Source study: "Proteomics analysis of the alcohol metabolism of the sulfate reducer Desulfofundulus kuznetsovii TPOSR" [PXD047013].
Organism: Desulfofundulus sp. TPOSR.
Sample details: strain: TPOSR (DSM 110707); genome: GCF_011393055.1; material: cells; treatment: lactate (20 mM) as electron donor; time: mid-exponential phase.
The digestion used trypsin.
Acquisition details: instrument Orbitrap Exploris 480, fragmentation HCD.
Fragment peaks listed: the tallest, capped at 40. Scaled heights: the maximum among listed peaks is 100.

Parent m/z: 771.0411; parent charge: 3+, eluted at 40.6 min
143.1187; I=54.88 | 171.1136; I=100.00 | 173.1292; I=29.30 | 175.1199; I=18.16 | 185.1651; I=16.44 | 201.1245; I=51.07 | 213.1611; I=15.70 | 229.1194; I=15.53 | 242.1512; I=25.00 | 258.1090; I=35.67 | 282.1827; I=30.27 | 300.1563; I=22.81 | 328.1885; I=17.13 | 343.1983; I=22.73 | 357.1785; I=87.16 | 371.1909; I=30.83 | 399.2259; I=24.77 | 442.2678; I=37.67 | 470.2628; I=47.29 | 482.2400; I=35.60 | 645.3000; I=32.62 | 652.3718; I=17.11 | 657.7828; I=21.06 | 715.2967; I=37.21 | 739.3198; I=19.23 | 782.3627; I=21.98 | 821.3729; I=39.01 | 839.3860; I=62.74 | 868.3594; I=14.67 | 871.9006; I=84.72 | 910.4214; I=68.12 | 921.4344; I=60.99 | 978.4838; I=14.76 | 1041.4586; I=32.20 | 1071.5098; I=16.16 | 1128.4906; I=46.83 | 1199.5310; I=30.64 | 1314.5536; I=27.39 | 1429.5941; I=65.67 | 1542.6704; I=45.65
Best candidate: no confident match
Precursor neutral mass: 2310.101 Da